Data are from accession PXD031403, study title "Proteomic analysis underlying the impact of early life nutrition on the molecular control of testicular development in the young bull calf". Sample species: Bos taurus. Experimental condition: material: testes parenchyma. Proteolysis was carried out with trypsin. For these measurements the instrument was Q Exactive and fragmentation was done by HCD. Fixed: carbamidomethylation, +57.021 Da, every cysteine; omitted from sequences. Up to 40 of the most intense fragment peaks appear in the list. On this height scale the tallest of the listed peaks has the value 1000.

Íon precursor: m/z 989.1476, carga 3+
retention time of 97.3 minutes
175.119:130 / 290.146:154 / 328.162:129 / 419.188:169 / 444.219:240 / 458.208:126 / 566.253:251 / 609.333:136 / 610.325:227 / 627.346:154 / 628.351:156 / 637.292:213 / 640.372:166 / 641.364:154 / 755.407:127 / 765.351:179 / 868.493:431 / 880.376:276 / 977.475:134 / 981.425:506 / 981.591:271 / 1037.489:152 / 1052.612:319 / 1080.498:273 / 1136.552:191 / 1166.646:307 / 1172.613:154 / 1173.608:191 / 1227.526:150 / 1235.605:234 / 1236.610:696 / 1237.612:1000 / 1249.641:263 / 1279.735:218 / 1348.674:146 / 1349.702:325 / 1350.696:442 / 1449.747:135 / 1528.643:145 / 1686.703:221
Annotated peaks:
981.425	y8
868.493	b7
1052.612	b9
1166.646	b10
880.376	y7
1080.498	y9
981.591	b8
566.253	y4
1686.703	y15
1279.735	b11
637.292	y5
765.351	y6
419.188	y3
640.372	b11++
290.146	y2
641.364	b5
1227.526	y10
1528.643	y13
175.119	y1
755.407	b6
Proposed peptides:
* LRELENLIANLGTGDEM[+15.9949]VTDQAFEDR [99%]
Modifications: oxidation on M17
Elemental formula: C124H201N35O47S
Theoretical neutral mass: 2964.4135 Da
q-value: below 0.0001
Organism: Bos taurus
Measured neutral mass: 2964.421 Da
Residues whose order the peaks leave open: L1-E5, G12-T13, G14-E16